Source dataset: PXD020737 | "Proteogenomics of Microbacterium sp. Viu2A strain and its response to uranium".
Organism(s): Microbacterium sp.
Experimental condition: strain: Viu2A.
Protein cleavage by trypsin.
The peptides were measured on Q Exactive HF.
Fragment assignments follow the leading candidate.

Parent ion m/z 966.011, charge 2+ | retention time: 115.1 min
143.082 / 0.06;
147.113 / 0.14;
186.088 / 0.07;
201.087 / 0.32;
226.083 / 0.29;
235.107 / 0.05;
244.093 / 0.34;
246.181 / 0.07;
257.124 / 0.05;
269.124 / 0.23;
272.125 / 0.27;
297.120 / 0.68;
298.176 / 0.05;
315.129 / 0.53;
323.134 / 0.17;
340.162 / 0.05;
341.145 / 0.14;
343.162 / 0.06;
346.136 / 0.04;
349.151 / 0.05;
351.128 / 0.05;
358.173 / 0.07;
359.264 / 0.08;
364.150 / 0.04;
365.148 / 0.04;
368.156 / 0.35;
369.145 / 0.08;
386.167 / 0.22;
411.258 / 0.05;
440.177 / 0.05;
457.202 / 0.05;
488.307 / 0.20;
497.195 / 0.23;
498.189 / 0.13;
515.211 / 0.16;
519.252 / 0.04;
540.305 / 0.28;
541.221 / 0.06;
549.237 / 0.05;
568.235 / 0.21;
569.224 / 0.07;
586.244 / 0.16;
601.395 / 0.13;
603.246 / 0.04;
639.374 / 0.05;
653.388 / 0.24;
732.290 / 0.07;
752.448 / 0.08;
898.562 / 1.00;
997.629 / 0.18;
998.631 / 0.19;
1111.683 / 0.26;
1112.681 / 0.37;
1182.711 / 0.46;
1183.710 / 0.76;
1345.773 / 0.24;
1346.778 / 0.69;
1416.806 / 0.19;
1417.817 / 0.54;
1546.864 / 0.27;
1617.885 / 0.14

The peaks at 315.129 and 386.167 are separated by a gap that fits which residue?
Measured gap 71.038 versus residue mass 71.037: a match to alanine (A).

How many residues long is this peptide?
Number of residues: 18.

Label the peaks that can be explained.
* 143.08 = AA internal
* 147.11 = y(1)+
* 186.09 = NA internal
* 201.09 = AE internal
* 226.08 = b(2)-H2O+
* 235.11 = AY internal
* 244.09 = b(2)+
* 246.18 = y(2)+
* 257.12 = NAA internal
* 272.13 = AAE internal
* 297.12 = b(3)-H2O+
* 298.18 = PSL internal
* 315.13 = b(3)+
* 343.16 = AAEA internal
* 349.15 = YAN internal
* 358.17 = a(4)+
* 359.26 = y(3)+
* 364.15 = EAY internal
* 368.16 = b(4)-H2O+
* 369.15 = b(4)-NH3+
* 386.17 = b(4)+
* 411.26 = PSLL internal
* 488.31 = y(4)+
* 497.20 = b(5)-H2O+
* 515.21 = b(5)+
* 540.31 = PSLLE internal
* 568.24 = b(6)-H2O+
* 569.22 = b(6)-NH3+
* 586.24 = b(6)+
* 601.40 = y(5)+
* 653.39 = PSLLEI internal
* 732.29 = b(7)-NH3+
* 898.56 = y(8)+
* 997.63 = y(9)+
* 998.63 = y(9)+ iso1
* 1111.68 = y(10)+
* 1182.71 = y(11)+
* 1345.77 = y(12)+
* 1416.81 = y(13)+

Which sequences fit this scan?
ENAAEAYANVPSLLEIVK
Match probability: 0.99
Also possible: n/a

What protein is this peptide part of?
Sugar ABC transporter substrate-binding protein (chvE, A0ACD4B2R9, Microbacterium maritypicum), residues 351 to 368; number of other genes with the same peptide: 1.

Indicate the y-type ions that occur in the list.
y1, y2, y3, y4, y5, y8, y9, y10, y11, y12 and y13.

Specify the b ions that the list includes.
b2, b3, b4, b5 and b6.